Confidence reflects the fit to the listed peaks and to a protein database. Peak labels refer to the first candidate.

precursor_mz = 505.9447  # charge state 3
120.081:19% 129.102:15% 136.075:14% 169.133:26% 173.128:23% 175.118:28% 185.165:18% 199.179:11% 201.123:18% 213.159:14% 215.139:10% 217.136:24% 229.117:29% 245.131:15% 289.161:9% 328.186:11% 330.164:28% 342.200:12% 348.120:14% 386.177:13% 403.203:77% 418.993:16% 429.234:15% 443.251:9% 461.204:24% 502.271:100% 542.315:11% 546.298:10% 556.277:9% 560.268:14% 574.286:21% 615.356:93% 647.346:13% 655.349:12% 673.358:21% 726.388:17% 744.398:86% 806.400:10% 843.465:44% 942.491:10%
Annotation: [(175.118, "y1 +R"), (289.161, "y2 +N"), (403.203, "y3 +N"), (502.271, "y4 +V"), (615.356, "y5 +L"), (744.398, "y6 +E"), (843.465, "y7 +V"), (245.131, "b2 +LM"), (461.204, "b4 +TD"), (574.286, "b5 +L"), (673.358, "b6 +V"), (386.177, "y3-NH3"), (726.388, "y6-H2O"), (556.277, "b5-H2O"), (655.349, "b6-H2O"), (217.136, "a2"), (185.165, "int(LV-CO)"), (201.123, "int(DL-CO)"), (213.159, "int(LV)"), (229.117, "int(DL)"), (328.186, "int(DLV)"), (330.164, "int(TDL)"), (342.200, "int(VEL)"), (348.120, "int(MTD)"), (429.234, "int(TDLV)")]
Suggested sequence: LMTDLVVELVNNR - near certain
Mass error: -0.3 ppm
Source protein: CHK kinase-like domain-containing protein (A0A7M7GAM1)
Location: 416-428
Neutral mass: 1514.812 Da

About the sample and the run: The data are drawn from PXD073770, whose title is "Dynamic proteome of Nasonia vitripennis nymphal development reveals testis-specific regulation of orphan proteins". The sample comes from Nasonia vitripennis. The peptides come from proteins digested with trypsin. The instrument was Q Exactive HF.